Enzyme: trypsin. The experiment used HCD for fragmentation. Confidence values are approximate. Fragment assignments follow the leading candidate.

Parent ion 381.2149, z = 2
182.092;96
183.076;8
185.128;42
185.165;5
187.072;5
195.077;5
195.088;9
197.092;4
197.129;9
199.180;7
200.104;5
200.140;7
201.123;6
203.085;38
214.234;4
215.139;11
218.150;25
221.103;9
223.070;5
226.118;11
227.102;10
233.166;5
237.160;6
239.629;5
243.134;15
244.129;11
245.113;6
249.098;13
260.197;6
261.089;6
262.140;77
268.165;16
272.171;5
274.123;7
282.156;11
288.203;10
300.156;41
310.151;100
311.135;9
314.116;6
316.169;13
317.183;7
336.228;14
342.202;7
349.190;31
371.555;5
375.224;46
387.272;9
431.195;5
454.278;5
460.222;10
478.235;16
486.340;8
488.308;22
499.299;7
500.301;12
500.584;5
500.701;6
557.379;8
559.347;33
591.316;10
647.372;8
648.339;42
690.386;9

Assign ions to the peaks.
203.085 (b_2); 244.129 (y_2-H2O); 245.113 (y_2-NH3); 262.140 (y_2); 274.123 (b_3); 316.169 (MAL internal); 342.202 (LLD internal); 375.224 (y_3); 488.308 (y_4); 559.347 (y_5); 690.386 (y_6)

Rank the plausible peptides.
AMALLDK (0.99)

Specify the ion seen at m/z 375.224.
You are looking at y_3 at m/z 375.224, which corresponds to the last 3 residues (LDK), charge 1+.

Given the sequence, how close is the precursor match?
Calculated m/z 381.2149 implies an error of -0.1 ppm.